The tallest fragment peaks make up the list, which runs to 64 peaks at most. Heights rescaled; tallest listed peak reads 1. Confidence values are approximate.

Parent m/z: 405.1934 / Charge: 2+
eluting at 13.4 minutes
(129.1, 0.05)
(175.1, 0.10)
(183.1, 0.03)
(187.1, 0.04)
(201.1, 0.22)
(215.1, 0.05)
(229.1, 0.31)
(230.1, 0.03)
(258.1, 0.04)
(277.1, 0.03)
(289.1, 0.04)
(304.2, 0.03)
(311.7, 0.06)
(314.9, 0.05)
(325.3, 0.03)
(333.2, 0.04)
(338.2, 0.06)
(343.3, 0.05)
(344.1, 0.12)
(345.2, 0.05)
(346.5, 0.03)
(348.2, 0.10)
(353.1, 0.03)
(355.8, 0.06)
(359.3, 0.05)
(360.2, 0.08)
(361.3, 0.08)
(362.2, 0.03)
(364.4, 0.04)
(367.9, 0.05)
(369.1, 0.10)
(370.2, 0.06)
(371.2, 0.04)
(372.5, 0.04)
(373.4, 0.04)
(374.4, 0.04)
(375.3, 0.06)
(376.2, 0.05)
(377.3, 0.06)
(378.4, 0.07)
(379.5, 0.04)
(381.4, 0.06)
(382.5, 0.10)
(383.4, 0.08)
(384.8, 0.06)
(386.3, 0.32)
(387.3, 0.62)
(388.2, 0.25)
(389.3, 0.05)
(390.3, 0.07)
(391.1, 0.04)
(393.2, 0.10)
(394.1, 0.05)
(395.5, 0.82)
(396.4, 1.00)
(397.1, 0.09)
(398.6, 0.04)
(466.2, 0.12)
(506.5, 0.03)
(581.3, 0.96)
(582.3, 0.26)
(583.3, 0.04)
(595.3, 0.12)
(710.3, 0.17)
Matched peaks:
175.1 → y_1
338.2 → y_2
466.2 → y_4
581.3 → y_5
710.3 → y_6
229.1 → b_2
344.1 → b_3
201.1 → a_2
396.4 → precursor-H2O++
582.3 → y_5 isotope
Rank 1: VEDAGYR
Confidence: 0.99
Close rivals: -
Modified residues: none; Chemical formula: C34H52N10O13; Theoretical neutral mass: 808.3715 Da; Precursor mass error: +0.9 ppm; Source protein: Precorrin-4 C(11)-methyltransferase (cobM, A0A6C0UQY8); Species: Haloferax volcanii; Neutral mass: 808.372 Da; Order not fixed by the main ion series: A4-G5

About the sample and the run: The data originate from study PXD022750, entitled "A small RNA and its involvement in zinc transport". The sample under study is from Haloferax volcanii. Conditions of this sample: strain: H66; genotype: wild type; material: cells; extract: cytosolic fraction; medium: Hv-Ca medium with uracil; time: exponential phase (OD650 0.6-0.74). Proteins were subjected to digestion with trypsin. Recorded with CID fragmentation (instrument: LTQ Orbitrap Velos). Low-resolution MS/MS; allow 0.5 m/z on fragment masses.